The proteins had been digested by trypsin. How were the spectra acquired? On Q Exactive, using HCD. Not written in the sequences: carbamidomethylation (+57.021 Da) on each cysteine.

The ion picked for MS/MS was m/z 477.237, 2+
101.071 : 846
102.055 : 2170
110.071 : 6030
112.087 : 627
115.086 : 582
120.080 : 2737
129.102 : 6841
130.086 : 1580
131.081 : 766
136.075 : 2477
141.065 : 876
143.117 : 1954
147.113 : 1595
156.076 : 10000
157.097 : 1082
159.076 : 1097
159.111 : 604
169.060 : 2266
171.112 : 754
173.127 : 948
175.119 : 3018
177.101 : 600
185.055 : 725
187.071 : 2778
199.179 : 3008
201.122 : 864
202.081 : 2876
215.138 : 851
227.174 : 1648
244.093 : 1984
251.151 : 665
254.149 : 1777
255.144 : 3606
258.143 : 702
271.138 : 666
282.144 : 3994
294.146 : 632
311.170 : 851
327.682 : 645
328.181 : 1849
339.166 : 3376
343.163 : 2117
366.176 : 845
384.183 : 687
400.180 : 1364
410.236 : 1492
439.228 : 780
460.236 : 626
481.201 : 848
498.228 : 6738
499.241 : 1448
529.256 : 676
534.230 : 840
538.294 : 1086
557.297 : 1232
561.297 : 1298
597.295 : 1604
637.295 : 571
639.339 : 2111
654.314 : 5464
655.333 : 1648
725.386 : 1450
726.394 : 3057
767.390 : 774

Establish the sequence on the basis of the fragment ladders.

The precursor, m/z 477.237 with charge state 2+, has neutral mass 952.459 Da.

The y series goes from the C-terminus, and its starting value is water plus a proton (19.018):
y1 156.076: +137.058 = H
y2 255.144: +99.068 = V
y3 384.183: +129.039 = E
y4 498.228: +114.045 = N
y5 597.295: +99.067 = V
y6 654.314: +57.019 = G
y7 767.390: +113.076 = L/I
From the last y ion up to MH+: 186.08 = a gap that may be W, or A + D, or E + G (this step gives no order)

Putting the steps together: {186.08}LGVNEVH. This is not a full sequence. L is written for L/I.

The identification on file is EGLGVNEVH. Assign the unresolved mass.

EG accounts for the 186.08 gap (calc. 186.064).
Its calculated mass is 952.461 Da, and the precursor gives 952.459.

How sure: 0.99
Marked peaks: 156.076 y1 | 129.102 int. GV-CO | 498.228 y4 | 110.071 immonium H | 654.314 y6 | 282.144 b3-H2O | 255.144 y2 | 339.166 b4-H2O | 187.071 b2 | 169.060 b2-H2O | 102.055 a1 | 244.093 int. NE | 143.117 int. GL-CO | 597.295 y5 | 400.180 int. GVNE | 159.076 a2 | 157.097 int. GV | 481.201 y4-NH3 | 366.176 y3-H2O | 767.390 y7 | 171.112 int. GL | 384.183 y3 | 271.138 int. GVN | 637.295 y6-NH3